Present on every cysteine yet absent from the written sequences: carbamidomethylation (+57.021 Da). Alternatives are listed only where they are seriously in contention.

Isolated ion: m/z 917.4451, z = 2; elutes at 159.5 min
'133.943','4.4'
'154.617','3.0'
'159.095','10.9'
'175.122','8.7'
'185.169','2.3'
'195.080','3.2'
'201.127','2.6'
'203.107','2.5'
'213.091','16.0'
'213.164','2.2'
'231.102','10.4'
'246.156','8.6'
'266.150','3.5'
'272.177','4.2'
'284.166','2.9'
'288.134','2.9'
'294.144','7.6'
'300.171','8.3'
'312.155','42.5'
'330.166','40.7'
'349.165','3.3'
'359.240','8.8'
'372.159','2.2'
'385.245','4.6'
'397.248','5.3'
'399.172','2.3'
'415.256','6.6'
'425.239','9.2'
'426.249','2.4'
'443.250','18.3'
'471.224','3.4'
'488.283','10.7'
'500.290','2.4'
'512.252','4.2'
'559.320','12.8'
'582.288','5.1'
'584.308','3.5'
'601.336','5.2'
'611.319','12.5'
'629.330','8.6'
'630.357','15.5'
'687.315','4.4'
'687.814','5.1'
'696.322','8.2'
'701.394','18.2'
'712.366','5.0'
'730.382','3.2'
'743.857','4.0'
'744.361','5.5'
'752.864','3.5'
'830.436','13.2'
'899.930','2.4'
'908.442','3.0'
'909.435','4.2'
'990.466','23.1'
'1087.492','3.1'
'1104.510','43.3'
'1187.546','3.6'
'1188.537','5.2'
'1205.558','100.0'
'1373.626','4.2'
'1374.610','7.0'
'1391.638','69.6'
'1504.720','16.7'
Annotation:
246.156,y2
359.240,y3
488.283,y4
559.320,y5
630.357,y6
701.394,y7
830.436,y8
990.466,y9
1104.510,y10
1205.558,y11
1391.638,y12
696.322,y12(2+)
1504.720,y13
752.864,y13(2+)
330.166,b3
443.250,b4
629.330,b5
730.382,b6
1087.492,y10-NH3
1187.546,y11-H2O
1188.537,y11-NH3
1373.626,y12-H2O
1374.610,y12-NH3
687.315,y12-H2O(2+)
687.814,y12-NH3(2+)
743.857,y13-H2O(2+)
312.155,b3-H2O
425.239,b4-H2O
611.319,b5-H2O
712.366,b6-H2O
415.256,a4
601.336,a5
908.442,precursor-H2O(2+)
272.177,internal LW-CO
288.134,internal WT
300.171,internal LW
500.290,internal TVLW
744.361,y13-H2O(2+) M+1
Suggested sequence: ETVLWTNCEAAAEIAR [99%]
Modifications: only the fixed ones
Chemical formula: C78H124N22O27S
Precursor mass error: +1.6 ppm
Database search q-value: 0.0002
Neutral mass: 1832.876 Da

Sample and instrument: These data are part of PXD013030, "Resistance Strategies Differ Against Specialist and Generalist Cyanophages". Recorded for this sample: organism: Synechococcus; treatment: cyanophage infection. The sample was digested using trypsin. Instrument used: Q Exactive. Fragmentation used: HCD.